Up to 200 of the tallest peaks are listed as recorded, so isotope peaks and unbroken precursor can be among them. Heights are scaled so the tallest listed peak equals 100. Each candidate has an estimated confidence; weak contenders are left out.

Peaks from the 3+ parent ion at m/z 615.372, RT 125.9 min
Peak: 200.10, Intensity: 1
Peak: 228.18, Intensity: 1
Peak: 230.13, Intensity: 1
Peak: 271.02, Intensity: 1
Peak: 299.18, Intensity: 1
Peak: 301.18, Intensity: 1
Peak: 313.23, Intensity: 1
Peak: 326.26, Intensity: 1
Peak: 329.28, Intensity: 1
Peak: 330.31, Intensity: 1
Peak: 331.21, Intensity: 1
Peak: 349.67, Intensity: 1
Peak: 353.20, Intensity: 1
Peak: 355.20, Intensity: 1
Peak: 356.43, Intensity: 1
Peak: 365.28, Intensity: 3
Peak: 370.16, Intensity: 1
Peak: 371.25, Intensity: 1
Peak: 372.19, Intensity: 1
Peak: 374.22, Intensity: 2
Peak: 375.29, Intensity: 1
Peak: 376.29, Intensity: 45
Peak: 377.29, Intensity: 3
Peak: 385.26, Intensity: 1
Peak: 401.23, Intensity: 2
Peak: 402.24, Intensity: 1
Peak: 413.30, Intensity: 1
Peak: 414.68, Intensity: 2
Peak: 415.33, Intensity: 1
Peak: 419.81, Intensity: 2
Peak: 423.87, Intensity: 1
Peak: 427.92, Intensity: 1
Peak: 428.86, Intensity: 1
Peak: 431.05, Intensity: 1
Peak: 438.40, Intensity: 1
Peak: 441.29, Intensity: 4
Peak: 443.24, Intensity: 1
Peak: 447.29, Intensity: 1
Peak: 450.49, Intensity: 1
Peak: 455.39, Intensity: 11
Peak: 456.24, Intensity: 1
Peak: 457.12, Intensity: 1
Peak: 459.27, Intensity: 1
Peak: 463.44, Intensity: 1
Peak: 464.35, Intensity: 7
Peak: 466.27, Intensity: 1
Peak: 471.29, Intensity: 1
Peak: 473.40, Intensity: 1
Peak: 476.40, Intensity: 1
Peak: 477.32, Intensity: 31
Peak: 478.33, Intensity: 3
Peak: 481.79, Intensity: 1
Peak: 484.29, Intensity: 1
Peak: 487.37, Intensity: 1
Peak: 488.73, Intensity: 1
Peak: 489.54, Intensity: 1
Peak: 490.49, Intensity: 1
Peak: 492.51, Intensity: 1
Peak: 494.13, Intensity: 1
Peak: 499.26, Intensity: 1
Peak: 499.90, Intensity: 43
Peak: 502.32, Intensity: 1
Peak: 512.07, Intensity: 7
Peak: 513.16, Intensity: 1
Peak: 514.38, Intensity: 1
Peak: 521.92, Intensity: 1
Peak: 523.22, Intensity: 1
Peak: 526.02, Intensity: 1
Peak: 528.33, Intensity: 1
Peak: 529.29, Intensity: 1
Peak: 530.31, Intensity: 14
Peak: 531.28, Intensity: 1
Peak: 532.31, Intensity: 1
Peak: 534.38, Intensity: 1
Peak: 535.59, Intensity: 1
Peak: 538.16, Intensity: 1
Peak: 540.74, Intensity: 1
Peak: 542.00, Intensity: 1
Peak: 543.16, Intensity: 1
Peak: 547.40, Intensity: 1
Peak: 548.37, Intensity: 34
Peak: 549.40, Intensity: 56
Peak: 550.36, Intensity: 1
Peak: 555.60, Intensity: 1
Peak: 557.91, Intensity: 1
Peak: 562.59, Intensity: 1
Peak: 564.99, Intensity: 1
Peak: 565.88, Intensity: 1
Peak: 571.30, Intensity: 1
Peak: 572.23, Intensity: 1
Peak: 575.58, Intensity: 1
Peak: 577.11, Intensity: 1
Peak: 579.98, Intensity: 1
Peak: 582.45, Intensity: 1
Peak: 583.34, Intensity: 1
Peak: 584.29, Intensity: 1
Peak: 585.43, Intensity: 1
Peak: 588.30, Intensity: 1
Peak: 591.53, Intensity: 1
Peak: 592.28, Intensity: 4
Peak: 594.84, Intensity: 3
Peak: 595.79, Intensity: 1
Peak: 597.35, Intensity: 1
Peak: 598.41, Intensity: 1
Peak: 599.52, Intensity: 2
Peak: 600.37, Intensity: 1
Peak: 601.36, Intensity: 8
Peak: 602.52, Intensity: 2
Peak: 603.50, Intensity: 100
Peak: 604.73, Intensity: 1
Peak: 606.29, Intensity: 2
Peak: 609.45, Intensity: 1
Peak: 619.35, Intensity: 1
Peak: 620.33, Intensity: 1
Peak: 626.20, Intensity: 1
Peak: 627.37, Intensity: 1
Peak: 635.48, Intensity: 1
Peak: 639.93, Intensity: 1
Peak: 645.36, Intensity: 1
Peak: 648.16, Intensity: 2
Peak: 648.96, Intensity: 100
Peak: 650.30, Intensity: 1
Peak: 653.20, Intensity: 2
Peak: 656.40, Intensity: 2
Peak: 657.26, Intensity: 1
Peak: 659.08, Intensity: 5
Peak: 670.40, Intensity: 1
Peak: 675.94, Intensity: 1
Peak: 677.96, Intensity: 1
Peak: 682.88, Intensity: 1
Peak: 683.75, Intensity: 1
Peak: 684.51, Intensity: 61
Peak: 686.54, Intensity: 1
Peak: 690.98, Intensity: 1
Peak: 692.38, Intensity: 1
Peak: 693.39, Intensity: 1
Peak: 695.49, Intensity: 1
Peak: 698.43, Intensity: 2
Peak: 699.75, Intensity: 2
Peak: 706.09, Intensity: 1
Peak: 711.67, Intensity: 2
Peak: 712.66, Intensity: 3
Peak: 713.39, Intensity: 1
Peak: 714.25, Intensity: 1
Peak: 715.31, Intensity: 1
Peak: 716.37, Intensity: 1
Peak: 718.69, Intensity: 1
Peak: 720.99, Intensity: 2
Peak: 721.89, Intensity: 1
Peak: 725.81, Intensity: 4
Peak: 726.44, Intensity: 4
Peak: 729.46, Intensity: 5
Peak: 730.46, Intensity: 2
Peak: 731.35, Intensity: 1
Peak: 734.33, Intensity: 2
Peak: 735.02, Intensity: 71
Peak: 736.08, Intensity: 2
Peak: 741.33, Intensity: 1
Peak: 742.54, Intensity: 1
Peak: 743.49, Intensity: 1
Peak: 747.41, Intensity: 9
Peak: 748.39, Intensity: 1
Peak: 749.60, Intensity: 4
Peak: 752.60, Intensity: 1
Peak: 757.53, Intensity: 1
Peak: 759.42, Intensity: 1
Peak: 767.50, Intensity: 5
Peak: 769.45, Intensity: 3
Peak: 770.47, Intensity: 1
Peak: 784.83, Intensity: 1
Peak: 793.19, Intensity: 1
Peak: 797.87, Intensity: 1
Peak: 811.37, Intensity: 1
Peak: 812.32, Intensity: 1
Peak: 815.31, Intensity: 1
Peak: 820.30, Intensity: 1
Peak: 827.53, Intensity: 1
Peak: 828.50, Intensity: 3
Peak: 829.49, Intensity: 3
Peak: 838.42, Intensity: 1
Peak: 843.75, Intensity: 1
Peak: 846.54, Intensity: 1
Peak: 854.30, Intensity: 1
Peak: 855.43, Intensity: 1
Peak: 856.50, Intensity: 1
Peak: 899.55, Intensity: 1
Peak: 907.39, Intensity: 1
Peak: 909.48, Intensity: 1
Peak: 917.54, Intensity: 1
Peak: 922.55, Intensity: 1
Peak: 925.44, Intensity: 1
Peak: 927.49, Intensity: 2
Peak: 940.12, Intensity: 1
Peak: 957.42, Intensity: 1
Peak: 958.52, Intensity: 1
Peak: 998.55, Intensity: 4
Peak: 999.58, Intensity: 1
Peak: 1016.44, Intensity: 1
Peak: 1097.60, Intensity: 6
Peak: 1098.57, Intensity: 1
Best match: [+229.1629]-GLNIAASAAVQAATK[+229.1629] 0.99
Mods: a TMT 6/10/11-plex tag on the N-terminus and a TMT 6/10/11-plex tag on K15
Formula: C75[13C]8H144N20[15N]2O24
Theoretical neutral mass: 1843.0933 Da
Intensity explained: 66%
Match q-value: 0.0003
From protein: Receptor expression-enhancing protein 4 (REEP4, Q9H6H4)
Residues: 125-139
Residues the ladder does not order: G1-A6, S7-A8, Q11-A12
Peak assignments:
y1	376.29
y1 iso1	377.29
b7-H2O++	419.81
b8-H2O++	455.39
b8++	464.35
y2	477.32
y2 iso1	478.33
b9++	499.90
y3-H2O	530.31
y3-H2O iso1	531.28
y3	548.37
b10++	549.40
y4-H2O	601.36
y4-H2O iso1	602.52
b12++	648.96
b13++	684.51
y5-H2O	729.46
y5-H2O iso1	730.46
b14++	735.02
y5	747.41
y5 iso1	748.39
b6	769.45
b6 iso1	770.47
y6-H2O	828.50
b8	927.49
b9	998.55
b9 iso1	999.58
b10	1097.60
b10 iso1	1098.57

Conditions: Sample source (organism): Homo sapiens. Experimental condition: run type: fraction series; strain: Jurkat; material: cells; health: T-cell acute lymphoblastic leukemia cell line; time: 4 hours; tmt channels: vehicle (DMSO) x3, ALV1 1 µM, ALV2 1 µM; fraction: 5. Digestion protease: trypsin. Setup: Orbitrap Fusion Lumos, CID. Fragment m/z values are accurate only to about 0.5.